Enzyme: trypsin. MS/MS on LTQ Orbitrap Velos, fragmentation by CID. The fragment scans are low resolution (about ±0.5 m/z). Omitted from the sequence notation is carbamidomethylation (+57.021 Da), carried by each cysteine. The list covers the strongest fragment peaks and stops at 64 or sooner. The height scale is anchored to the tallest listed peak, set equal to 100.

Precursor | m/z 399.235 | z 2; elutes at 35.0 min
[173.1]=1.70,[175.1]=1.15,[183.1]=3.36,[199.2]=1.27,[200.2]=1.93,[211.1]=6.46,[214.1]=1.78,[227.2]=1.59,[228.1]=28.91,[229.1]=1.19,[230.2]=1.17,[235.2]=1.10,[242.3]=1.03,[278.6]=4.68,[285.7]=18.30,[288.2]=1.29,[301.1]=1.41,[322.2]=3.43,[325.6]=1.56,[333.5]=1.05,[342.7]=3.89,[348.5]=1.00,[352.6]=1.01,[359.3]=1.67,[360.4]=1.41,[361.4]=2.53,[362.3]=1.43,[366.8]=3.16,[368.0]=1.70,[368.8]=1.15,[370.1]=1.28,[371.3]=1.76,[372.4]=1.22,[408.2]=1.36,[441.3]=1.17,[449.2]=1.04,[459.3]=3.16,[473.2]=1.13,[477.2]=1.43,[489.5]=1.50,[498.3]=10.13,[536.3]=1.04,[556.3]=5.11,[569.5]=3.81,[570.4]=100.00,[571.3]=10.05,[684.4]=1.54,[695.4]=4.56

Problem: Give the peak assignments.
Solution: [(570.4, "y5"), (285.7, "y5++"), (342.7, "y6++"), (228.1, "b2"), (211.1, "b2-NH3"), (571.3, "y5 M+1")]

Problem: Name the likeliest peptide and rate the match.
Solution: {"INPNALR": "99%"}